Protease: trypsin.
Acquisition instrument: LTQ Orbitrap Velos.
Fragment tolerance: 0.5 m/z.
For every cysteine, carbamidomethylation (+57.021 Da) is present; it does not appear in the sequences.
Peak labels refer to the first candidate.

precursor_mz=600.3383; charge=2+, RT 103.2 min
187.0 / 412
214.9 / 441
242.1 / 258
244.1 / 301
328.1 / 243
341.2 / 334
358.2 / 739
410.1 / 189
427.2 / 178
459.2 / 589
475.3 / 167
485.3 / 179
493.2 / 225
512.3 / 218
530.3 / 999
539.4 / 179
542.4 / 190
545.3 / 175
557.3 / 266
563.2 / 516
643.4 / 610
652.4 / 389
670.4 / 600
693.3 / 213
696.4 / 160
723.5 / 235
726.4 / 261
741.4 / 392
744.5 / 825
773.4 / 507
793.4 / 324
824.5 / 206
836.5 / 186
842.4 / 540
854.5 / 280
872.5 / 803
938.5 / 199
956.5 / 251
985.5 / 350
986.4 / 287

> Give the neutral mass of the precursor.
M = (m/z − 1.00728) × 2 = 1198.662 Da.

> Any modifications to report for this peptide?
The answer is no.

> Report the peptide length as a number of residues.
Residue count: 11.

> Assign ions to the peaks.
244.1 y(2) +PK, 358.2 y(3) +N, 459.2 y(4) +T, 530.3 y(5) +A, 643.4 y(6) +L, 744.5 y(7) +T, 872.5 y(8) +Q, 985.5 y(9) +L, 493.2 y(9)++, 328.1 b(3) +DVL, 557.3 b(5) +QT, 670.4 b(6) +L, 741.4 b(7) +A, 842.4 b(8) +T, 956.5 b(9) +N, 341.2 y(3)-NH3, 512.3 y(5)-H2O, 726.4 y(7)-H2O, 854.5 y(8)-H2O, 539.4 b(5)-H2O, 652.4 b(6)-H2O, 723.5 b(7)-H2O, 824.5 b(8)-H2O, 938.5 b(9)-H2O, 187.0 a(2)

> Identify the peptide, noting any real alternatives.
- DVLQTLATNPK (very strong)

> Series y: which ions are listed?
y2, y3, y4, y5, y6, y7, y8 and y9.

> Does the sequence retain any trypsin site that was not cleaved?
No missed sites.

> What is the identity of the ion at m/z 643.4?
The ion y(6) accounts for m/z 643.4: the last 6 residues (LATNPK), charge 1+.